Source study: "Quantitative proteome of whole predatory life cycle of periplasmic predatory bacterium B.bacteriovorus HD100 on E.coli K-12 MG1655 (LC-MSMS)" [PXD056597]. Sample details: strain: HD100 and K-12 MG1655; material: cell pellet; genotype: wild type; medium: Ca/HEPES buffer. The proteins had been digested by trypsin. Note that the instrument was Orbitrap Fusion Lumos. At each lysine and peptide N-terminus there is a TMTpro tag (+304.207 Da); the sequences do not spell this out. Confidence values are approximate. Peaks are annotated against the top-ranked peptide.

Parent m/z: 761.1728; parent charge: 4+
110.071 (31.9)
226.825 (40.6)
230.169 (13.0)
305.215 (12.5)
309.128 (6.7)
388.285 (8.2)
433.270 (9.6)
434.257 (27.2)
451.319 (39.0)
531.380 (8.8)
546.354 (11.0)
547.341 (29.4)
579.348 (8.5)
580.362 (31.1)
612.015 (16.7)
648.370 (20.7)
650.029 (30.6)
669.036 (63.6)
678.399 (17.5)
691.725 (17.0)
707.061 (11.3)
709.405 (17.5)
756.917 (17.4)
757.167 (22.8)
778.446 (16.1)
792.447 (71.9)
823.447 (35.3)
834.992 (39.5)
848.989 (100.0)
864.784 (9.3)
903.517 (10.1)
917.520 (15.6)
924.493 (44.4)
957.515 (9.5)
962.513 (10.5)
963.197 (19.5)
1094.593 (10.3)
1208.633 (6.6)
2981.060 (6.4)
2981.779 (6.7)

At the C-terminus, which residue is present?
That is lysine (K).

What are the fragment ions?
451.319 y1, 580.362 y2, 709.405 y3, 823.447 y4, 924.493 y5, 1094.593 y7, 1208.633 y8, 433.270 b1, 546.354 b2, 579.348 b7²⁺, 678.399 b9²⁺, 792.447 b11²⁺, 848.989 b12²⁺, 917.520 b13²⁺, 612.015 b13³⁺, 650.029 b14³⁺, 669.036 b15³⁺, 756.917 prec-NH3⁴⁺, 309.128 internal HNG, 110.071 imm(H), 305.215 cleaved tag, 757.167 prec-NH3⁴⁺ iso1

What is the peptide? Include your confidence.
QILENVRPTPMIHNGLTNEEK [0.99]

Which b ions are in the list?
b1, b2, b7, b9, b11, b12, b13, b14 and b15.